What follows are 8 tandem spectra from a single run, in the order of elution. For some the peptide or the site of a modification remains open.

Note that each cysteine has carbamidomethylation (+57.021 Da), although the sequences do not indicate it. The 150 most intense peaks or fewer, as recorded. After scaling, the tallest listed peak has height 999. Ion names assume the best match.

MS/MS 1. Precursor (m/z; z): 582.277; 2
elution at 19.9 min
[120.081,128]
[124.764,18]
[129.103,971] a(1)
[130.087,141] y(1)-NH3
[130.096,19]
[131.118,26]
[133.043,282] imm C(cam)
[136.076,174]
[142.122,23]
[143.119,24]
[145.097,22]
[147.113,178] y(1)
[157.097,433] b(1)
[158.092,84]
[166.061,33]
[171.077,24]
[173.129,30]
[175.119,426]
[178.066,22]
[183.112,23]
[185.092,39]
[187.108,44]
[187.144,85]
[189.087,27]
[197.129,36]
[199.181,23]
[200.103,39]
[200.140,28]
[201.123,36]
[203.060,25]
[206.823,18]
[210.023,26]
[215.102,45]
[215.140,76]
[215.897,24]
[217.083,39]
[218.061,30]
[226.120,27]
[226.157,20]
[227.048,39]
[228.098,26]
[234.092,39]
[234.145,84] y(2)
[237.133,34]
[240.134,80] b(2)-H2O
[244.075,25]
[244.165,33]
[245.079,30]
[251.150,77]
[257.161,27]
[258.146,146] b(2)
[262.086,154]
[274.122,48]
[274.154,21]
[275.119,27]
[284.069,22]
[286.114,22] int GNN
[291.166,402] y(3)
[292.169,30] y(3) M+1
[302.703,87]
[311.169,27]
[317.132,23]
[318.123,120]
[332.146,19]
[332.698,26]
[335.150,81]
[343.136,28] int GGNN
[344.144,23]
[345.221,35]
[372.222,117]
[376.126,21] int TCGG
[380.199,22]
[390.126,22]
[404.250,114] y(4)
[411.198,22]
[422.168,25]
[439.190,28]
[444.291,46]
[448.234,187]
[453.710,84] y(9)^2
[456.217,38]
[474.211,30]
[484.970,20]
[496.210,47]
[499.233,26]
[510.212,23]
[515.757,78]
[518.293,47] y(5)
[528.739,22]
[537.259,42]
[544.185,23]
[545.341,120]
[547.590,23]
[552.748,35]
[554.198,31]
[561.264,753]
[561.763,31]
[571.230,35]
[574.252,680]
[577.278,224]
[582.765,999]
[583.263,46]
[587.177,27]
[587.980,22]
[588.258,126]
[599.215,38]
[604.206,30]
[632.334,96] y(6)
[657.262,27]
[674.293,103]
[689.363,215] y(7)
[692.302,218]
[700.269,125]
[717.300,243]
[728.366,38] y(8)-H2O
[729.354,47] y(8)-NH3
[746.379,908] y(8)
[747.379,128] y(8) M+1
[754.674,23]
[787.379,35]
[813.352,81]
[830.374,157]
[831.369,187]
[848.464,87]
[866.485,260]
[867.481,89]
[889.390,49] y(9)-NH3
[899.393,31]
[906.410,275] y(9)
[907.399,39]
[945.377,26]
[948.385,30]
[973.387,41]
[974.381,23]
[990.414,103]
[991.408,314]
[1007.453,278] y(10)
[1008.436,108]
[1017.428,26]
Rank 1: (+43.01)-ITCGGNNIGSK
Conf.: 0.90
Other possibilities: none close

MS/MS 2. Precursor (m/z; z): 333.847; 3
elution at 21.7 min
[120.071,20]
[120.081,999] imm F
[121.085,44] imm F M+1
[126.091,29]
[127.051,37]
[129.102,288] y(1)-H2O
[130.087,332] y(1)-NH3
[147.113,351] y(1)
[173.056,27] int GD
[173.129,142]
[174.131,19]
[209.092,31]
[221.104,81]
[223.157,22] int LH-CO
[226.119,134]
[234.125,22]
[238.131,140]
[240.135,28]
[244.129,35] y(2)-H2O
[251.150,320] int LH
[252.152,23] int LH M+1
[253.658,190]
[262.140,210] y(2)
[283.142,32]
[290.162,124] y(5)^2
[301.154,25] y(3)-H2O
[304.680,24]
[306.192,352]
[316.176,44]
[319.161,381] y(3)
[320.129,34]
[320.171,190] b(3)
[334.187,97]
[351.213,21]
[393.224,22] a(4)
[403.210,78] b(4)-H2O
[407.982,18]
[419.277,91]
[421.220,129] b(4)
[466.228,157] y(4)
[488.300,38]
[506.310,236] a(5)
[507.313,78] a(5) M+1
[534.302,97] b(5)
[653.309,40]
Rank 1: S(-18.01)LHTLFGDK
Conf.: 0.60
Other possibilities: SLHT(-18.01)LFGDK (prob. 0.25)

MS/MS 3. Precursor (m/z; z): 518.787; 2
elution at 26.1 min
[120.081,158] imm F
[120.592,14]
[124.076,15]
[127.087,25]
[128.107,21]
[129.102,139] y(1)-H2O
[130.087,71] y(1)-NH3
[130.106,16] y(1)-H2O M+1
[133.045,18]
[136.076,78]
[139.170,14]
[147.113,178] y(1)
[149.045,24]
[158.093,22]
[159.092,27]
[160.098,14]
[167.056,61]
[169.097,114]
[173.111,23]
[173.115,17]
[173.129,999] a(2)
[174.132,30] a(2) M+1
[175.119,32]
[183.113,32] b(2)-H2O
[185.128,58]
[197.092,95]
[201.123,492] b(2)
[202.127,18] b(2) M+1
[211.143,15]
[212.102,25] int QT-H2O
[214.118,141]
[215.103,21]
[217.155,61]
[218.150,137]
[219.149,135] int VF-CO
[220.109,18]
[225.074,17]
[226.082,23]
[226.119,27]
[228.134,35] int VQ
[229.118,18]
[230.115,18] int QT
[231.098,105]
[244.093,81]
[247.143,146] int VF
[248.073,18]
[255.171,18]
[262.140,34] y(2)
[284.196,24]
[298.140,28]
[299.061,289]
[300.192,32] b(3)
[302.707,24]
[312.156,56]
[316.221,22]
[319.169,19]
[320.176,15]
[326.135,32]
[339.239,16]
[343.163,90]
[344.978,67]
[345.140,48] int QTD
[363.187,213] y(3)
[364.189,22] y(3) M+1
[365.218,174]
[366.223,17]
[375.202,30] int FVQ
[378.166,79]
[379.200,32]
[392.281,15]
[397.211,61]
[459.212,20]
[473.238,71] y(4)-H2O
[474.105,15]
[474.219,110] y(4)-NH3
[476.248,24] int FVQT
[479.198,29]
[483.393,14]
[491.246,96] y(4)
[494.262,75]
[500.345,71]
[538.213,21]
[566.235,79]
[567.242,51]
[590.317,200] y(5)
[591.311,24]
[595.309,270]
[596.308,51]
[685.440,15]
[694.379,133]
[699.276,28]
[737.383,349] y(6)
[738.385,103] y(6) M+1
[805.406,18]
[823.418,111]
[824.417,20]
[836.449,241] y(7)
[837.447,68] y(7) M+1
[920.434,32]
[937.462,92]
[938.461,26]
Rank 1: SLVFVQTDK
Conf.: 0.99
Other possibilities: none close

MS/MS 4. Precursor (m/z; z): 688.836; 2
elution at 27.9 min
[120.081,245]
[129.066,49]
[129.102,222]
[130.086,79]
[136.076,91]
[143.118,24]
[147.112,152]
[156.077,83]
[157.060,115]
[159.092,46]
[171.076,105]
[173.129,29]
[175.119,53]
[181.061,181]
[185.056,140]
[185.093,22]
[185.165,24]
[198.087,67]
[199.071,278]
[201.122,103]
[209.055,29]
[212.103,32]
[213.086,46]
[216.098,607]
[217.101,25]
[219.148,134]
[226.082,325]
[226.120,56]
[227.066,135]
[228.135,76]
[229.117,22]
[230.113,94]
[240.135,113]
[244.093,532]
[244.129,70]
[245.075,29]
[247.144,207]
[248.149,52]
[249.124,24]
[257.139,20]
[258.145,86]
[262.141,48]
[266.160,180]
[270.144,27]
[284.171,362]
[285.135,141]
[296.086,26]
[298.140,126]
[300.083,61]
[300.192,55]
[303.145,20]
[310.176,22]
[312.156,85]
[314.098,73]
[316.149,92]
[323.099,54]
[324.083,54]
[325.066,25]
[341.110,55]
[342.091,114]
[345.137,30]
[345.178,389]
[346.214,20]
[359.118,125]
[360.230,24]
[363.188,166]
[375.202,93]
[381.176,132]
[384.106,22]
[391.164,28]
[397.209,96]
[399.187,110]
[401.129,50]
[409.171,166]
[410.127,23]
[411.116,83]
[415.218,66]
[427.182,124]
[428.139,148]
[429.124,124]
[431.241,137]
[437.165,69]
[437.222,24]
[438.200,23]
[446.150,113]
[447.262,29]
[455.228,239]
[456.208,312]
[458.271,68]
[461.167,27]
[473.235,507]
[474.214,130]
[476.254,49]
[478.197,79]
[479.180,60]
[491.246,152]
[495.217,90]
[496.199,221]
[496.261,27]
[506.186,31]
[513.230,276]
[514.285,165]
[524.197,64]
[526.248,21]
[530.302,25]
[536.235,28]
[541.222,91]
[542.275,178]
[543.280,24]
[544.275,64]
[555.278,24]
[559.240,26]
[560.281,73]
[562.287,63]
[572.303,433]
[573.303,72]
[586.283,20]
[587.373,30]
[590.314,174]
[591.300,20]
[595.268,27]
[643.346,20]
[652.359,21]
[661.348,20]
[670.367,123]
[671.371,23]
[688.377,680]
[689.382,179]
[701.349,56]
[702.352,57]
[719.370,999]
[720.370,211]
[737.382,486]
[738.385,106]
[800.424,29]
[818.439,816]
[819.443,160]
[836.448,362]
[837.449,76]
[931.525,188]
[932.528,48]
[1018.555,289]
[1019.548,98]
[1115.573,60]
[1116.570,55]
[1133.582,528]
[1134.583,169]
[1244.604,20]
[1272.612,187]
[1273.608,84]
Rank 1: no confident match

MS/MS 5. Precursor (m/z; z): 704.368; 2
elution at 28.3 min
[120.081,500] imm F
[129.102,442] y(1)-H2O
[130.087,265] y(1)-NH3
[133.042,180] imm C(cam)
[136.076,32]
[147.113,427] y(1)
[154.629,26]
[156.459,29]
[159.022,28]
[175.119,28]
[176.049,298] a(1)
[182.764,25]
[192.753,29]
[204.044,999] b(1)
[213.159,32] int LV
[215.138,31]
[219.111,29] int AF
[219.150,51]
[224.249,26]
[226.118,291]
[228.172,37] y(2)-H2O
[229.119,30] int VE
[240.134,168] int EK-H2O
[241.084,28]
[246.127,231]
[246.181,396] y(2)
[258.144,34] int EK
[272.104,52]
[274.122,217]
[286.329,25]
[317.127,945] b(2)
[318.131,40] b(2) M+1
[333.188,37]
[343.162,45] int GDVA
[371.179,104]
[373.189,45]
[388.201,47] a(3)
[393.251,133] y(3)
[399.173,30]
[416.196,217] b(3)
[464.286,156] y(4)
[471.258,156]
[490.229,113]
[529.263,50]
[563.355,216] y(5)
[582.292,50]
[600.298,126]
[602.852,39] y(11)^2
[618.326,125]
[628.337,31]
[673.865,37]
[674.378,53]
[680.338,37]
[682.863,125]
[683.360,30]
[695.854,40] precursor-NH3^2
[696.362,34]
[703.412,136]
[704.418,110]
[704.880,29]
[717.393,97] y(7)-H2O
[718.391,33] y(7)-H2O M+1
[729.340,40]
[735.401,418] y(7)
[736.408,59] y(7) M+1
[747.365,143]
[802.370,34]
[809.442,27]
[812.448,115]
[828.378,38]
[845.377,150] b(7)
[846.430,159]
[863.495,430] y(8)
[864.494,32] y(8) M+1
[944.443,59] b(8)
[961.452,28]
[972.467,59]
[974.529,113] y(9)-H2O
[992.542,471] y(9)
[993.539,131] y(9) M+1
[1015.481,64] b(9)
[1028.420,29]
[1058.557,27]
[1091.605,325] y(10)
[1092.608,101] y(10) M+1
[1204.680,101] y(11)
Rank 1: (+43.01)-CLVEKGDVAFVK
Conf.: 0.90
Other possibilities: none close

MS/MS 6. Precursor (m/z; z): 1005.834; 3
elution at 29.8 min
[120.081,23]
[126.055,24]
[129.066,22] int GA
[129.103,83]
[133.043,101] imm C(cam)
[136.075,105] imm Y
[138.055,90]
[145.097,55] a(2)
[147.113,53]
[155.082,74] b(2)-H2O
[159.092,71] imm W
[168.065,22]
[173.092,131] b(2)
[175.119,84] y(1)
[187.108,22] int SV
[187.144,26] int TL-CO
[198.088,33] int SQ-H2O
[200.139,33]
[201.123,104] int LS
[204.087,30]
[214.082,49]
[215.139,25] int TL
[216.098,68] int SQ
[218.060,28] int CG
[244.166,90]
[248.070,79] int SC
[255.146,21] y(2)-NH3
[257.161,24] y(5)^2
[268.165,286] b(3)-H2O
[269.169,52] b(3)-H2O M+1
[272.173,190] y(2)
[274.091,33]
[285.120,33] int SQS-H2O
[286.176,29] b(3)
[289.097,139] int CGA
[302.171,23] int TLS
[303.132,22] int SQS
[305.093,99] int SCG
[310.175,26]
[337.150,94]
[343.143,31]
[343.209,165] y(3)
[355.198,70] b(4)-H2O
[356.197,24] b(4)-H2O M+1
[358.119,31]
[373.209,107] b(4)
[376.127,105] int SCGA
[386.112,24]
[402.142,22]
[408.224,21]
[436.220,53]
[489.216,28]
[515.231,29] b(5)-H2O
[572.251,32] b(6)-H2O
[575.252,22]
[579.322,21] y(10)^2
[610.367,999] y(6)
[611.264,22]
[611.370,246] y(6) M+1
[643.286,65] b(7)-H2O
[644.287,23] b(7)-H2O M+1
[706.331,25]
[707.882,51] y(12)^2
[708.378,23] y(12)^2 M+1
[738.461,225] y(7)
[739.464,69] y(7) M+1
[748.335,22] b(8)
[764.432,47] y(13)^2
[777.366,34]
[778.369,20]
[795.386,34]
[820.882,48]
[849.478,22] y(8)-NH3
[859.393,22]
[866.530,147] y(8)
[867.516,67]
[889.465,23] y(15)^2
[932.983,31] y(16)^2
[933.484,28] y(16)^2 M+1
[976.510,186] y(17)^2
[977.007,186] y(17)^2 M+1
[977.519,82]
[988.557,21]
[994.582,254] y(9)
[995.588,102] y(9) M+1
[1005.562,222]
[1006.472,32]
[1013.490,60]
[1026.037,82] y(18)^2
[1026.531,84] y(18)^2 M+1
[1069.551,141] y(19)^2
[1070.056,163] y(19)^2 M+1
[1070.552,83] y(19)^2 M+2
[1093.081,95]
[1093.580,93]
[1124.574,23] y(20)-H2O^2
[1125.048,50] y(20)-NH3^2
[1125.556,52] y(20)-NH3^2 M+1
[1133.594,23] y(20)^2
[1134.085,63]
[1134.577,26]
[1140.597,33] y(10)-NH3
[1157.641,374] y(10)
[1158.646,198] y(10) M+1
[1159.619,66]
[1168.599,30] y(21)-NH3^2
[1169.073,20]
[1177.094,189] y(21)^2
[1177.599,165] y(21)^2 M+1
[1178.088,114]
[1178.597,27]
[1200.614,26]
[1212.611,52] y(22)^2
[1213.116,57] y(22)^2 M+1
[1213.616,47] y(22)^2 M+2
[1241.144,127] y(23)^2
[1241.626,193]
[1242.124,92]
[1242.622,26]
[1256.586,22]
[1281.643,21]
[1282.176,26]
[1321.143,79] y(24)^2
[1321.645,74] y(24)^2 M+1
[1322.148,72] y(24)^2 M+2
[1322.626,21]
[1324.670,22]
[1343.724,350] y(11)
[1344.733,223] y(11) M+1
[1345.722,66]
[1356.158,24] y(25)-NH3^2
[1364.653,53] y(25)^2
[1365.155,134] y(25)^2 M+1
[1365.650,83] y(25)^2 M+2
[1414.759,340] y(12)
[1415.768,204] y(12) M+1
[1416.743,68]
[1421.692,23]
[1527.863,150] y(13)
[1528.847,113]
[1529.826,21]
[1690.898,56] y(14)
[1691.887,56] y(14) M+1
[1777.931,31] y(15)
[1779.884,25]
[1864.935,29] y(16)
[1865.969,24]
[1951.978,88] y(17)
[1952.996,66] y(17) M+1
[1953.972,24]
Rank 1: ATLSCGASQSVSSSYLAWYQQKPGLAPR via the M+2 peak
Conf.: 0.99
Other possibilities: none close

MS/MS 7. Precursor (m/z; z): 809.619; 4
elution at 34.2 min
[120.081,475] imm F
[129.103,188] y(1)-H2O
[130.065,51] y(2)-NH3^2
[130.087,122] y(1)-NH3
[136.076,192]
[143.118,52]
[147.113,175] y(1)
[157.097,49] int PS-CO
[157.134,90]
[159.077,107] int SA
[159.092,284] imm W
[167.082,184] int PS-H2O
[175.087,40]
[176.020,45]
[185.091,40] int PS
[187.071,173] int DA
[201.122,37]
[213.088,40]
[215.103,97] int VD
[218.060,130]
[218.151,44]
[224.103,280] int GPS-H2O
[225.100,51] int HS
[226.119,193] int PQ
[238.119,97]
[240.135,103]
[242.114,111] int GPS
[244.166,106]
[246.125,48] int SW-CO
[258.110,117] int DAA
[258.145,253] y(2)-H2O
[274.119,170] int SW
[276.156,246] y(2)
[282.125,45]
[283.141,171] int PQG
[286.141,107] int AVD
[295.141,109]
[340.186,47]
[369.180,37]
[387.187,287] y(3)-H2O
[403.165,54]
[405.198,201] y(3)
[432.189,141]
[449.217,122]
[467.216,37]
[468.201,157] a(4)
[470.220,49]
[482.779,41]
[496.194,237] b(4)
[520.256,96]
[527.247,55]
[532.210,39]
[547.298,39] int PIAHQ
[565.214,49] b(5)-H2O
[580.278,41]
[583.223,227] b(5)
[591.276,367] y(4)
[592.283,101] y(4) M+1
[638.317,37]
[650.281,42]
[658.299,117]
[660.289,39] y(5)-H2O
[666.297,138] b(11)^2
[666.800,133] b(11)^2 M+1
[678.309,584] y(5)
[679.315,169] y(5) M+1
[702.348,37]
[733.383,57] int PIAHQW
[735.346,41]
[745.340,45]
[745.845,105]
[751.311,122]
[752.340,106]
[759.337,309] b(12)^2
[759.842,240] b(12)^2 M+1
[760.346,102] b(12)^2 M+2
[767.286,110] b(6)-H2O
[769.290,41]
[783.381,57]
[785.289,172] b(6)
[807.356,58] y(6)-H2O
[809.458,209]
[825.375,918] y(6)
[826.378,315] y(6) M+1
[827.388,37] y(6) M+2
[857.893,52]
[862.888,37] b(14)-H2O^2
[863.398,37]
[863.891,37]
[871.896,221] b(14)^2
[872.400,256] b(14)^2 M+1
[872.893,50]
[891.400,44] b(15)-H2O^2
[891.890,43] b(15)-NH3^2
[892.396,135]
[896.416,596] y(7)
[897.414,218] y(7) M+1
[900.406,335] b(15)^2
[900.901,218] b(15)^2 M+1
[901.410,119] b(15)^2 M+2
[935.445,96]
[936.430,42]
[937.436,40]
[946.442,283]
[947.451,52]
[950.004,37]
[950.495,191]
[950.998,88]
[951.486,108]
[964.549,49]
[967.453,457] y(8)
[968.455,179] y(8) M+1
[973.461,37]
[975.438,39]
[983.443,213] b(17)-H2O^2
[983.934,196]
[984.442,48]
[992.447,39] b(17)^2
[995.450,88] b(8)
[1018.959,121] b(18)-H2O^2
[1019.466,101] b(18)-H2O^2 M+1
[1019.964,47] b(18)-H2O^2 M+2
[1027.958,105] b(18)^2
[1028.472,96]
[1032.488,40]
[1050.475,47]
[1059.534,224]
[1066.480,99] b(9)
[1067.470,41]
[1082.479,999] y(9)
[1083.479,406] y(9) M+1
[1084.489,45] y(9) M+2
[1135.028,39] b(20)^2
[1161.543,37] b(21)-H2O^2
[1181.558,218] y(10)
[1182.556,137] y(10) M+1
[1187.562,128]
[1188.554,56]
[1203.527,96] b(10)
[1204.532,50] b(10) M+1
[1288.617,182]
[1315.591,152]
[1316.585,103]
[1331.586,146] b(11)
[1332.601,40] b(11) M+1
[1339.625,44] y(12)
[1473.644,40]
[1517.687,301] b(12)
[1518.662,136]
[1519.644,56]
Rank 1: DGWHSW(+15.99)PIAHQWPQGPSAVDAAFSWEEK
Conf.: 0.75
Other possibilities: none close

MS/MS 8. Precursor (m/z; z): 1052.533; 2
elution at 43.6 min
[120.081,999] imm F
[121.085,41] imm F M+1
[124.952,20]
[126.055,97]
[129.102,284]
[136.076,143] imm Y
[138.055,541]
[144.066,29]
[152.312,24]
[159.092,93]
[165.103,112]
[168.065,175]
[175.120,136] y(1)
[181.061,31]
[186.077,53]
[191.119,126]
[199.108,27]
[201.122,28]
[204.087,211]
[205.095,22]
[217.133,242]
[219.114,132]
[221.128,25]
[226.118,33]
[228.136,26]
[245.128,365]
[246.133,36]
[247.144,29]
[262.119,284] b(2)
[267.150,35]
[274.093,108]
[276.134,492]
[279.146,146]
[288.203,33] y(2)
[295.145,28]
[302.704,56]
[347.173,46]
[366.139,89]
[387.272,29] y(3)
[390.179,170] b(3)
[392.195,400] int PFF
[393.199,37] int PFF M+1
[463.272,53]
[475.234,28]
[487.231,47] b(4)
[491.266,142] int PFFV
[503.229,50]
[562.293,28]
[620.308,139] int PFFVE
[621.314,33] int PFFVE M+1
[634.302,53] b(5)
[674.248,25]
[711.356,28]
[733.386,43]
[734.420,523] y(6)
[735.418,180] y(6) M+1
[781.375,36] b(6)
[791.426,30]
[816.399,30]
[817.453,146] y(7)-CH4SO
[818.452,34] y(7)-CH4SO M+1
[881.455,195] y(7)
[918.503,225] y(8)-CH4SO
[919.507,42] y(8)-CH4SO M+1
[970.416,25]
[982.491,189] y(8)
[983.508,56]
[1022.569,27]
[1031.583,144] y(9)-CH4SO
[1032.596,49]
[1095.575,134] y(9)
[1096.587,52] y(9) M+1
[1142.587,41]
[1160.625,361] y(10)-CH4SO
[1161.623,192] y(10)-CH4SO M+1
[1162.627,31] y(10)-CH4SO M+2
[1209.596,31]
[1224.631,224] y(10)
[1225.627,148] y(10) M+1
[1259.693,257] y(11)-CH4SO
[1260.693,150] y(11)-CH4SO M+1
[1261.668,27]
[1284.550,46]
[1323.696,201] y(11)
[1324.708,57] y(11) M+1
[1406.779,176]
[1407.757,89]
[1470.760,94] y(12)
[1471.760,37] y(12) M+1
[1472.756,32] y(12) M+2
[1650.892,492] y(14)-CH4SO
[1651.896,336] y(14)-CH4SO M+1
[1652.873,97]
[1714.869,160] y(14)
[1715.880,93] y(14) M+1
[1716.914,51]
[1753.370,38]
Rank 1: (+43.01)-AFQPFFVELTM(+15.99)PYSVIR
Conf.: 0.85
Other possibilities: none close

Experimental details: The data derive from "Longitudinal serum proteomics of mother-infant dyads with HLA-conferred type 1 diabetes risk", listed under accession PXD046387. In terms of species, the sample is from Homo sapiens. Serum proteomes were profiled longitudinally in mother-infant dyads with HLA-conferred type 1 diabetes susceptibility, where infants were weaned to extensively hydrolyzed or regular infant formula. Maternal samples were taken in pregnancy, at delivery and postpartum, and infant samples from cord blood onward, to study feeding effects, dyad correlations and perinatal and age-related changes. Recorded for this sample: material: serum; clinical group: HLA-conferred type 1 diabetes risk. Digestion enzyme: trypsin. Spectra from Q Exactive HF, fragmentation method HCD.